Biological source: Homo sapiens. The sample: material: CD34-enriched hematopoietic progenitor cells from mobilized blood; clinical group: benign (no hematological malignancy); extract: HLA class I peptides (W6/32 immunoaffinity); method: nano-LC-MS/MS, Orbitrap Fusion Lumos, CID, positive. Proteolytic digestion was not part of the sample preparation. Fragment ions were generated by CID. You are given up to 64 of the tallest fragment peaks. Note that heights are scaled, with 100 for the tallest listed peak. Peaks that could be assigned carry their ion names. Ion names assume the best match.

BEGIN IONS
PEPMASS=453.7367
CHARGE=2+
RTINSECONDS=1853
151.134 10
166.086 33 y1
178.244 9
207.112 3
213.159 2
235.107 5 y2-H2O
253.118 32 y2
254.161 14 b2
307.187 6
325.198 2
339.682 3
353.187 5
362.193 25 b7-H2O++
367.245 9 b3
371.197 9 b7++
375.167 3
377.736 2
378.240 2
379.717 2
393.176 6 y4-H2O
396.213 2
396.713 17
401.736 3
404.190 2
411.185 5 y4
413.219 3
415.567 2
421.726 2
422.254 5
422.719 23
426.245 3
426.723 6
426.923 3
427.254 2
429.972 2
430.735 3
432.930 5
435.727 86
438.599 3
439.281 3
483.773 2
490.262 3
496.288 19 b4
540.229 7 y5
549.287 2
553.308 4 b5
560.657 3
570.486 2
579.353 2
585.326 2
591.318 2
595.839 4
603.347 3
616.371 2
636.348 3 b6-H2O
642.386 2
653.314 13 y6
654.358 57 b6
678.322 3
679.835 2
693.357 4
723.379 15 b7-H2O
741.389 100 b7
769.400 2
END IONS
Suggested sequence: RPLEGTSF - 99%
Modified residues: none | Monoisotopic mass: 905.4607 Da | Mass error: -2.0 ppm | Intensity explained: 57% | Cleavages seen: 6 of 7 | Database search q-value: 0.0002 | Taxon: Homo sapiens